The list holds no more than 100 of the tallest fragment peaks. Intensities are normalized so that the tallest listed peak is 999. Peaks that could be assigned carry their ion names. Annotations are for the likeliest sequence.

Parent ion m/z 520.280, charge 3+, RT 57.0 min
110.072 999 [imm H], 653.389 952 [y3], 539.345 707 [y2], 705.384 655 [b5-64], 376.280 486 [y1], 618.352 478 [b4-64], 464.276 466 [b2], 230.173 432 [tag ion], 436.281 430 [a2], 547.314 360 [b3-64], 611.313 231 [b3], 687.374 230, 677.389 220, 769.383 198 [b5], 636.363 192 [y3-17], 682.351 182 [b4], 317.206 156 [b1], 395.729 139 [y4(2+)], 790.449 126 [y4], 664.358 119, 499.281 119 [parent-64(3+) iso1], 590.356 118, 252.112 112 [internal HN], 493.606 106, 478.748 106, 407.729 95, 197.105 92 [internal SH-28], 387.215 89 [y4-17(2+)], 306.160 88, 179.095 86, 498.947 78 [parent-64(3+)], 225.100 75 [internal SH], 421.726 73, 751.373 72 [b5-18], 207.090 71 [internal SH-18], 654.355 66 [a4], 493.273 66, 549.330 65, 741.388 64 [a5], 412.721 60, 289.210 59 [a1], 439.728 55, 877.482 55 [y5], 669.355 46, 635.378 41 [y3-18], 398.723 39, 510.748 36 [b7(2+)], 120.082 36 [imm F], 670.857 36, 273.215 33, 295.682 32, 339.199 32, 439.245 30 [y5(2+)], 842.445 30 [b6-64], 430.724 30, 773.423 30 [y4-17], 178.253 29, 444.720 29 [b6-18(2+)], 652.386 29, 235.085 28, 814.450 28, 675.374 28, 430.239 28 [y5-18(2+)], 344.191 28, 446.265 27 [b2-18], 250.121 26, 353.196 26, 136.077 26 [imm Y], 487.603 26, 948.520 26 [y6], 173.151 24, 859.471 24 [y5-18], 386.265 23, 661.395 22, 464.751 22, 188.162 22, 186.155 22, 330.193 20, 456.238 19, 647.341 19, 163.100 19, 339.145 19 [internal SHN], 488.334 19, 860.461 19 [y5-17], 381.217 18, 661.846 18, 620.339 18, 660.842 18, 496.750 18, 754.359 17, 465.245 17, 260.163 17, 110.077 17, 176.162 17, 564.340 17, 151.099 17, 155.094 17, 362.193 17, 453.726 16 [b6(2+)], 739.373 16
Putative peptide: (tmt)-SFM(ox)ASHNYK(tmt) (confidence 0.99)
Mods: a TMT 6/10/11-plex tag on the N-terminus, oxidation on M3 and a TMT 6/10/11-plex tag on K9 | Intensity explained: 78% | Backbone bonds with an ion: 8 of 8 | Species: Desulfitobacterium hafniense | Precursor neutral mass: 1557.818 Da

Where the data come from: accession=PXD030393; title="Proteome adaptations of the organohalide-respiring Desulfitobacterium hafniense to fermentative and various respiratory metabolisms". Sample organism: Desulfitobacterium hafniense DCB-2. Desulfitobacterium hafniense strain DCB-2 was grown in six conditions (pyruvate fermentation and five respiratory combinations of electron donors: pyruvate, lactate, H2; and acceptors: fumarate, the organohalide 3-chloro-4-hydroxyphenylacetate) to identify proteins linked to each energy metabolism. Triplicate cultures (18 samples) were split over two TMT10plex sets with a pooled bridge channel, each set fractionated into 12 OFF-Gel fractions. Proteins were subjected to digestion with trypsin. Mass spectrometer Orbitrap Fusion Lumos, fragmentation HCD.